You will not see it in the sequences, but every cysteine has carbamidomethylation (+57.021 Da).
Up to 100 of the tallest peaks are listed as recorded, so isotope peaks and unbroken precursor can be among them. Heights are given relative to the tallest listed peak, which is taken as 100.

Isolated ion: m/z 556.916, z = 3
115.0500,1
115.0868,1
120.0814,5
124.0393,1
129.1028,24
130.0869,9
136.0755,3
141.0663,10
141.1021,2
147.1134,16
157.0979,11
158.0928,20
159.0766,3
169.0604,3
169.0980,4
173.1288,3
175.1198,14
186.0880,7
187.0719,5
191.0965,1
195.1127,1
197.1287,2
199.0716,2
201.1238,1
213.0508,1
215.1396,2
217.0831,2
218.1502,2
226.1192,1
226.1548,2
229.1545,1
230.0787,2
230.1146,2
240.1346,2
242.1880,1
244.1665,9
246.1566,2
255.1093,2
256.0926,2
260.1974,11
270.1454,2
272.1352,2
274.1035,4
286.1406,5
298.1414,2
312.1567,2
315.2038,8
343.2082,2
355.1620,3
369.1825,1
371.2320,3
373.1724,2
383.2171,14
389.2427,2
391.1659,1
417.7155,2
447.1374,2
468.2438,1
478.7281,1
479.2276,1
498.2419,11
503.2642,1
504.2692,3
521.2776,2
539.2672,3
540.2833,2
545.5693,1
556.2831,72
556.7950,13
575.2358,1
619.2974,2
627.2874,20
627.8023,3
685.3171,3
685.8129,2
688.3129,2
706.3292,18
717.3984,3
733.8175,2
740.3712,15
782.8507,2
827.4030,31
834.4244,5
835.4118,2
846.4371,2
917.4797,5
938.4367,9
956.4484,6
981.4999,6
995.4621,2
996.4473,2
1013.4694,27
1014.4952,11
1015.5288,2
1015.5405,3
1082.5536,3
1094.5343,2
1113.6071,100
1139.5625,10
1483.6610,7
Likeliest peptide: NANDDGTFKSDDELK
Confidence in the match: 0.99
Modified residues: none
Calculated mass: 1667.7275 Da
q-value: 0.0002
Protein match: Sulfurtransferase (SRIMR7_16605, A0ABY3Z0J4)
Organism: Streptomyces rimosus
What each peak is:
129.1028	y1-H2O
158.0928	a2
706.3292	y6
147.1134	y1
260.1974	y2
1139.5625	y10
130.0869	y1-NH3
1483.6610	y13
186.0880	b2
981.4999	y8
834.4244	y7
120.0814	imm F
274.1035	DGT internal
504.2692	y4
685.3171	y12++
627.8023	y11++
1082.5536	y9
371.2320	y3-H2O
169.0604	b2-NH3
389.2427	y3
619.2974	y5
417.7155	y7++
256.0926	DGT-H2O internal
272.1352	a3
447.1374	SDDE internal
733.8175	y13-NH3++
688.3129	y6-H2O
685.8129	y12++ iso1
242.1880	y2-H2O

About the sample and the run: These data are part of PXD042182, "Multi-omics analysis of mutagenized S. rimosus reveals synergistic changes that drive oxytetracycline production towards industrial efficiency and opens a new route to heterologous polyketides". organism=Streptomyces rimosus subsp. rimosus. The sample: material: cells. Peptides were generated by digestion with trypsin. The instrument in this experiment was Q Exactive HF. Where isotope peaks gave a fragment's charge, it was converted to its singly charged m/z.